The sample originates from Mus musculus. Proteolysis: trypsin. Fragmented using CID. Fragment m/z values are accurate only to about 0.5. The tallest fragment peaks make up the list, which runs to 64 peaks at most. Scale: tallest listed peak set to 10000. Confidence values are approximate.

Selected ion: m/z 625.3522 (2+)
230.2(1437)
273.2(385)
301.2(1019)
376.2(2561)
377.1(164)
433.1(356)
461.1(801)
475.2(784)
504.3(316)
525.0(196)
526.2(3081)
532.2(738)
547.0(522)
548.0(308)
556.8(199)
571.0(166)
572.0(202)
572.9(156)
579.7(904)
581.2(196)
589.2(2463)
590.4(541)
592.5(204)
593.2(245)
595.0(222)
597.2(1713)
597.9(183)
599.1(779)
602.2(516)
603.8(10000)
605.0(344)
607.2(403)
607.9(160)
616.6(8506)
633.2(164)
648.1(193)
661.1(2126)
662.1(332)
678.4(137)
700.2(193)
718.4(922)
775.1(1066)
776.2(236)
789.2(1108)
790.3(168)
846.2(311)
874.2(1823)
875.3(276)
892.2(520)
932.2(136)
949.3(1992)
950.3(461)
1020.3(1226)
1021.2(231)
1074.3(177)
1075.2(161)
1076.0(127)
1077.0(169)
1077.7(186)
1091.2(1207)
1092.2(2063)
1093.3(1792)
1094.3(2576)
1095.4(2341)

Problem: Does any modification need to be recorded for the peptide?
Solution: Yes, namely a TMT 6/10/11-plex tag on the N-terminus, carbamidomethylation on C2 and a TMT 6/10/11-plex tag on K7.

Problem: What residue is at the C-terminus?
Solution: That is lysine (K).

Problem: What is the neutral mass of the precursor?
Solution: Neutral mass: 1248.690 Da; formula: (m/z − 1.00728) × 2.

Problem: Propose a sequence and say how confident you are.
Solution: [+229.1629]-AC[+57.0215]AENVK[+229.1629]
Match probability: 0.99

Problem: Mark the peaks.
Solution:
616.6,p-H2O^2+
376.2,y1
589.2,y3
661.1,b4
949.3,y6
874.2,b6
789.2,y5
775.1,b5
301.2,b1
718.4,y4
461.1,b2
475.2,y2
532.2,b3
590.4,y3 M+1
950.3,y6 M+1
273.2,a1
433.1,a2
662.1,b4 M+1
504.3,a3
875.3,b6 M+1
776.2,b5 M+1
790.3,y5 M+1
377.1,y1 M+1

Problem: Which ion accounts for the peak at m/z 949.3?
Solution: The identity of the m/z 949.3 peak is y6: the last 6 residues (CAENVK), charge 1+.

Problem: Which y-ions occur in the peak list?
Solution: y1, y2, y3, y4, y5 and y6.